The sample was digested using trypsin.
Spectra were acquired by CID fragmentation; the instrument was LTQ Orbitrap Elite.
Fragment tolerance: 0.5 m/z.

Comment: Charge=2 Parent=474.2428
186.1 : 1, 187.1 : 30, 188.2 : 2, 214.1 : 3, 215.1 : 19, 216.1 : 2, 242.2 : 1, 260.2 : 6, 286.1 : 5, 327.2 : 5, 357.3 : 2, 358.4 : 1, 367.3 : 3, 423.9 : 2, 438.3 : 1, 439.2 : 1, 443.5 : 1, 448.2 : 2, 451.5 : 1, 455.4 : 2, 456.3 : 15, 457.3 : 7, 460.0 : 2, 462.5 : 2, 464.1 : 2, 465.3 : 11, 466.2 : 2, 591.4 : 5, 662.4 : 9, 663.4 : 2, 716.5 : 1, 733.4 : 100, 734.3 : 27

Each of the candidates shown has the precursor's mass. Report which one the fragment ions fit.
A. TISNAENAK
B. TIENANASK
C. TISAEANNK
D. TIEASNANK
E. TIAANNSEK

The answer is TIAANNSEK, option E. Per candidate, the matched b and y ions number 4 for A, 4 for B, 4 for C, 4 for D and 8 for E.

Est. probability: 99%
What each peak is: a2 187.1; b2 215.1; b3 286.1; y7++ 367.3; precursor-H2O++ 465.3; y5 591.4; y6 662.4; y6 isotope 663.4; y7 733.4; y7 isotope 734.3